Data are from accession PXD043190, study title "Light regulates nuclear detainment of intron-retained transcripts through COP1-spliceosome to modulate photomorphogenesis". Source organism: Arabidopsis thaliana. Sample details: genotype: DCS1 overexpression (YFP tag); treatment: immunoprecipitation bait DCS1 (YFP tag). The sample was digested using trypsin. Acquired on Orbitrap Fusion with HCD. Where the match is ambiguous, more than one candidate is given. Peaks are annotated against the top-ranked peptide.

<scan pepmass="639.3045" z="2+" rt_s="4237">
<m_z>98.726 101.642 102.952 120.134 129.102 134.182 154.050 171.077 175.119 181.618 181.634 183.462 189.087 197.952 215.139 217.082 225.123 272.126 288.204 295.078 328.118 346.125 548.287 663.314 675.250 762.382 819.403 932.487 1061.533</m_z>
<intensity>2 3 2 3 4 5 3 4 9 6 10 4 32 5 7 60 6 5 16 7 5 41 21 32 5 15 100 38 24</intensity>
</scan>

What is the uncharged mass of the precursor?
Evaluating 2 × (m/z − 1.00728) gives 1276.594 Da.

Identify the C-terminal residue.
That is arginine (R).

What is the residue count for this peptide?
11 residues long.

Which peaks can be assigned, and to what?
y1 175.119; a2 189.087; b2 217.082; GVD internal 272.126; y2 288.204; b3-H2O 328.118; b3 346.125; y4 548.287; y5 663.314; y6 762.382; y7 819.403; y8 932.487; y9 1061.533

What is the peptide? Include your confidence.
  SEELGVDMEIR: near certain

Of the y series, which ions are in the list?
y1, y2, y4, y5, y6, y7, y8 and y9.